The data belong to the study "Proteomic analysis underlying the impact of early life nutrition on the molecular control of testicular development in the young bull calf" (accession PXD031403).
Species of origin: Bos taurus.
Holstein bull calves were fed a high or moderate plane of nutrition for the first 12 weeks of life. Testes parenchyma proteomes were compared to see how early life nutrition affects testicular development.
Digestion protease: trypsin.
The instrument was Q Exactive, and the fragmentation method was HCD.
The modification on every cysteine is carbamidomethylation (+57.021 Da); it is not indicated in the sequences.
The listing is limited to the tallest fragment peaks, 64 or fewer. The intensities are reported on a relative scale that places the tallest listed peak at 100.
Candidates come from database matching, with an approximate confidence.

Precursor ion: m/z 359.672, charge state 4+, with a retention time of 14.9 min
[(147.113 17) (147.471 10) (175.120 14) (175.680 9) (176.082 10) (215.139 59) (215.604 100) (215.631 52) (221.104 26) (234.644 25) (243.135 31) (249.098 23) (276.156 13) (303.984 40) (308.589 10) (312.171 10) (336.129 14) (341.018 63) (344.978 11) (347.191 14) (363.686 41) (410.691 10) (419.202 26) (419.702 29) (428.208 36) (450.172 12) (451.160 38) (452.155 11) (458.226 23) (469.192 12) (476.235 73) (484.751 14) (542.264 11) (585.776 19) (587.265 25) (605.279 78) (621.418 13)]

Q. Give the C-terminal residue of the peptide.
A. Arginine, symbol R.

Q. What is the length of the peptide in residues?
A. Its length is 11 residues.

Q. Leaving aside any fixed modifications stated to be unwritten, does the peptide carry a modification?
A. No modification to report.

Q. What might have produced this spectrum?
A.
1. QHSDLEEEHRR (confidence 99%)

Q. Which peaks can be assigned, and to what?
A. 476.235 -> y7-NH3^2; 363.686 -> y5^2; 451.160 -> b4-NH3; 428.208 -> y6^2; 419.202 -> y6-H2O^2; 234.644 -> y3^2; 249.098 -> b2-NH3; 585.776 -> y9^2; 484.751 -> y7^2; 336.129 -> b3-NH3; 175.120 -> y1; 450.172 -> b4-H2O; 542.264 -> y8^2